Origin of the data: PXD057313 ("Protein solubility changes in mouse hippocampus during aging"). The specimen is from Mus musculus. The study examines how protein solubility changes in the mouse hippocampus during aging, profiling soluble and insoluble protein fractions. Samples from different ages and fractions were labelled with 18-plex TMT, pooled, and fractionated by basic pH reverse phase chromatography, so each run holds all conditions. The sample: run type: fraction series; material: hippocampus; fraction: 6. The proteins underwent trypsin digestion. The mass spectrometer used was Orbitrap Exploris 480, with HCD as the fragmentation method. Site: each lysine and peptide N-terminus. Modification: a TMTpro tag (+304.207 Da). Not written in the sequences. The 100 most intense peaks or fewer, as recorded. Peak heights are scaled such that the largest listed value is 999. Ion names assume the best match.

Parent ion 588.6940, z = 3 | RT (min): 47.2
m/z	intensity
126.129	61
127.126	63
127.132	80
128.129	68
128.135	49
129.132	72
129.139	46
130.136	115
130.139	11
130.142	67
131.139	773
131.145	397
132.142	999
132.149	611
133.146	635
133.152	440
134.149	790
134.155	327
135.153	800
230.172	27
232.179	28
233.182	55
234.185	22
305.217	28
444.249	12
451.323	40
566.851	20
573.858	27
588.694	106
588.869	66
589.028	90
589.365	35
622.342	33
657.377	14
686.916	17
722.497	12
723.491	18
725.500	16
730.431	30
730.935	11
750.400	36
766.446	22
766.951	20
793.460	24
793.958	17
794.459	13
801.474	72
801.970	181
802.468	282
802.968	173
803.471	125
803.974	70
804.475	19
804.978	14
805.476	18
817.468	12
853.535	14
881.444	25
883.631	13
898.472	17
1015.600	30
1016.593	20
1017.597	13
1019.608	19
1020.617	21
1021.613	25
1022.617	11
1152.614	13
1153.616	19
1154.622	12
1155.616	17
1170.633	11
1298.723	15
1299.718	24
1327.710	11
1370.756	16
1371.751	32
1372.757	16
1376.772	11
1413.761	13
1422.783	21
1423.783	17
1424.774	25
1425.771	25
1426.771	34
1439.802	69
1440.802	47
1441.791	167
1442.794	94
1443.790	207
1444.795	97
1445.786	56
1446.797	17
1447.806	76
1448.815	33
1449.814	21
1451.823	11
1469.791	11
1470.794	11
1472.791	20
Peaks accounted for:
mz,ion
126.129,reporter
127.126,reporter
127.132,reporter
128.129,reporter
128.135,reporter
129.132,reporter
129.139,reporter
130.136,reporter
130.139,reporter
130.142,reporter
131.139,reporter
131.145,reporter
132.142,reporter
132.149,reporter
133.146,reporter
133.152,reporter
134.149,reporter
134.155,reporter
135.153,reporter
305.217,cleaved tag
451.323,y1
588.694,p^3
589.028,p^3 isotope
589.365,p^3 2nd isotope
622.342,b3
657.377,b6^2
686.916,y6^2
750.400,b4
881.444,b5
883.631,y2
Proposed sequence: STEQMKK, highly likely, 90%
Theoretical neutral mass: 1763.0433 Da | Measured neutral mass: 1763.060 Da | Residues the ladder does not order: T2-E3